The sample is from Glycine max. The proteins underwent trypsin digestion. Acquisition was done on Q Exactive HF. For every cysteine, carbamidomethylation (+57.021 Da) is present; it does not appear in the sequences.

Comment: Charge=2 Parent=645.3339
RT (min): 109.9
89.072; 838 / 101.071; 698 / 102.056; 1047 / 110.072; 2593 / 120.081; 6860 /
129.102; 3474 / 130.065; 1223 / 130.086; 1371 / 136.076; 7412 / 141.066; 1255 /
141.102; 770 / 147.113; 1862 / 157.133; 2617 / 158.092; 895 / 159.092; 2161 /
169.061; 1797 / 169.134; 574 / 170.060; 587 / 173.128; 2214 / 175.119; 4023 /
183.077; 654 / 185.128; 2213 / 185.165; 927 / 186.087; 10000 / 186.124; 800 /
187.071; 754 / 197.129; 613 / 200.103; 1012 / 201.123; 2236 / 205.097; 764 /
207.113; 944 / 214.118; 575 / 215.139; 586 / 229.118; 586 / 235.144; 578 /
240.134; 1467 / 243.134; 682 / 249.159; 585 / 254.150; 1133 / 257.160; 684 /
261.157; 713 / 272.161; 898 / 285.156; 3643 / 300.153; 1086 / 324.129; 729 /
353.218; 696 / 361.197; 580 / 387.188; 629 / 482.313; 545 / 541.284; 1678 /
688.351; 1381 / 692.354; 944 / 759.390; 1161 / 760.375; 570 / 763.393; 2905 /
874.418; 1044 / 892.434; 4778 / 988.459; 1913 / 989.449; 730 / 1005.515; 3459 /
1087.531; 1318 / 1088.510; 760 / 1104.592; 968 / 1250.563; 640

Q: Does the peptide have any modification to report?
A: No, none.

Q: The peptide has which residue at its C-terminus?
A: R = arginine.

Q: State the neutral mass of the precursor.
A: The neutral mass is 1288.653 Da, from (m/z − 1.00728) × 2.

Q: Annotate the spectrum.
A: 175.12 (y1 +R); 361.20 (y2 +W); 692.35 (y5 +SML); 763.39 (y6 +A); 892.43 (y7 +E); 1005.52 (y8 +L); 1104.59 (y9 +V); 186.09 (b2 +AN); 285.16 (b3 +V); 874.42 (y7-18); 169.06 (b2-17); 158.09 (a2); 257.16 (a3); 102.06 (immonium E); 159.09 (immonium W)

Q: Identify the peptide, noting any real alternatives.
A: ANVLEASMLWR
ID confidence: probable, 90%
Apparently also in the isolation window: LASLADLYVNDAFGTAHR (3+), giving 185.13 (b2); 272.16 (b3); 541.28 (y5); 688.35 (y6); 759.39 (y7); 988.46 (y9); 1087.53 (y10)